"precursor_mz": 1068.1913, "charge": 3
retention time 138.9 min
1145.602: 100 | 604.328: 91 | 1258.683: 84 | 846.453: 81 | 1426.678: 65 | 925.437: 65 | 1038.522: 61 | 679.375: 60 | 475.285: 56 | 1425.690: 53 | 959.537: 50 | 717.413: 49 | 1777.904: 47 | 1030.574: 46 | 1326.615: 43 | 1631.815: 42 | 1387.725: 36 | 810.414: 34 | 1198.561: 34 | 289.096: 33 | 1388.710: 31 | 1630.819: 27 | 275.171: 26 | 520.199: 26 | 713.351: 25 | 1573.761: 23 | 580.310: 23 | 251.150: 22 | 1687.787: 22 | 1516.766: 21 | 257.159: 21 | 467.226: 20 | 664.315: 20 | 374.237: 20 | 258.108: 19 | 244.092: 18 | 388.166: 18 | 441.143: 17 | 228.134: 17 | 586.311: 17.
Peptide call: IHESIVMDLC(cam)QVFDQELDALEIETVQK (0.99)
PTMs: carbamidomethylation on C10
Chemical formula: C139H224N34O48S2
Theoretical neutral mass: 3201.5574 Da
Bonds covered: 23 of 26
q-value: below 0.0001
Neutral mass: 3201.552 Da
Peaks accounted for: 228.134 -> int(QV); 244.092 -> int(DQ); 251.150 -> b2; 257.159 -> y2-H2O; 258.108 -> int(QE); 275.171 -> y2; 289.096 -> int(C(cam)Q); 374.237 -> y3; 388.166 -> int(C(cam)QV); 467.226 -> b4; 475.285 -> y4; 520.199 -> int(FDQE); 580.310 -> b5; 586.311 -> y5-H2O; 604.328 -> y5; 679.375 -> b6; 713.351 -> b12++; 717.413 -> y6; 810.414 -> b7; 846.453 -> y7; 925.437 -> b8; 959.537 -> y8; 1030.574 -> y9; 1038.522 -> b9; 1145.602 -> y10; 1198.561 -> b10; 1258.683 -> y11; 1326.615 -> b11; 1387.725 -> y12; 1425.690 -> b12; 1630.819 -> y14; 1631.815 -> y14 M+1; 1687.787 -> b14; 1777.904 -> y15

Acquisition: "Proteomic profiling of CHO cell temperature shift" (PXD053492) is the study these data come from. The analysed material came from Cricetulus griseus. Sample conditions: strain: CHO-K1 (monoclonal antibody producing); material: cells; medium: SFM-II; treatment: 37 °C (no shift). The protease used was trypsin. Tandem mass spectra were obtained on Orbitrap Eclipse by means of HCD fragmentation.